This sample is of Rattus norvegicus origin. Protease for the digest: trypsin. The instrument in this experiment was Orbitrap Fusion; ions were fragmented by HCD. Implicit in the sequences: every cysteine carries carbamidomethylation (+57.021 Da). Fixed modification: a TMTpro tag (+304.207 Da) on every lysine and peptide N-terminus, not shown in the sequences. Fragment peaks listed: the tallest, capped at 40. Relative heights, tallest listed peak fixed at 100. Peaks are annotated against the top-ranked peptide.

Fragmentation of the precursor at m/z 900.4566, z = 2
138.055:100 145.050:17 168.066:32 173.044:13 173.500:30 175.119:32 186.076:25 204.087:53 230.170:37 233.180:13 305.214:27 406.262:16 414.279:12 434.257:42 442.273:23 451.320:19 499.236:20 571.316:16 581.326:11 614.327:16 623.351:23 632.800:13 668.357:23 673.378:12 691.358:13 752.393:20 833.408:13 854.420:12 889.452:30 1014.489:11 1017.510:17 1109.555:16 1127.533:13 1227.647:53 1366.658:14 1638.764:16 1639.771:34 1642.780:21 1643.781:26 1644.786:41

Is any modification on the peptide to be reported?
The answer is no.

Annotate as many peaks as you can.
175.119 -> y1 +R, 673.378 -> y5, 833.408 -> y6 +C, 1109.555 -> y8 +YL, 1366.658 -> y10 +QE, 434.257 -> b1 +E, 691.358 -> b3 +QE, 854.420 -> b4 +Y, 1127.533 -> b6 +LC, 632.800 -> b7++ +H, 406.262 -> a1, 305.214 -> tag ion

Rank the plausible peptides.
EQEYLCHVYVR, probability 99%

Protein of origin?
Synaptobrevin homolog YKT6 (Ykt6, Q5EGY4), residues 61 to 71.